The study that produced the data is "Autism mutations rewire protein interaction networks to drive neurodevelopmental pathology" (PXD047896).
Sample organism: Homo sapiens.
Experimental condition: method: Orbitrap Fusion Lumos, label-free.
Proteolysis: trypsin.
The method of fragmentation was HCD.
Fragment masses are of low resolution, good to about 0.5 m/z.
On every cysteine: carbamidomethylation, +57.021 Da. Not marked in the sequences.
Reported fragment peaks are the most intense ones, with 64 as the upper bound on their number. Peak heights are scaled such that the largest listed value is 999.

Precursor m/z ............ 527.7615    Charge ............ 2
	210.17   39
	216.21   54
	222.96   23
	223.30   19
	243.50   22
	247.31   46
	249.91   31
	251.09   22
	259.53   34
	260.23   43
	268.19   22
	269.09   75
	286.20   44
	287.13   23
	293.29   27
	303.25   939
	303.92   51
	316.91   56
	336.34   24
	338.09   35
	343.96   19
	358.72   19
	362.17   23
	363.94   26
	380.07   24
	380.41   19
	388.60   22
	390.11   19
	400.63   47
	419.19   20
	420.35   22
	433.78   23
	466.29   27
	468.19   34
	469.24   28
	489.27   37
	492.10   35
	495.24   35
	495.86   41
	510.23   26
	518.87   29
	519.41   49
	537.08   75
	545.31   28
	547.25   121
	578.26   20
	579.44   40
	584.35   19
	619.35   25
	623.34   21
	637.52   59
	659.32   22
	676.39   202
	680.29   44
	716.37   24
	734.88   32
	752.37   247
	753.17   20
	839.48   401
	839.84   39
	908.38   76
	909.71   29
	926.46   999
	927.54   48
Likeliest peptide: KSYEEDKR (firm, 99%)
Mods: none
Elemental formula: C44H71N13O17
Bond coverage: 5 of 7
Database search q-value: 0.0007
Protein match: Helicase ARIP4 (RAD54L2, Q9Y4B4)
Protein positions: 970-977
Protein's organism: Homo sapiens
Measured neutral mass: 1053.508 Da
Residues whose order the peaks leave open: E5-D6, K7-R8
Explained peaks:
* 216.21 = b2
* 286.20 = y2-NH3
* 303.25 = y2
* 362.17 = b3-NH3
* 547.25 = y4
* 619.35 = b5-H2O
* 659.32 = y5-NH3
* 676.39 = y5
* 752.37 = b6
* 753.17 = b6 13C
* 839.48 = y6
* 908.38 = y7-H2O
* 926.46 = y7
* 927.54 = y7 13C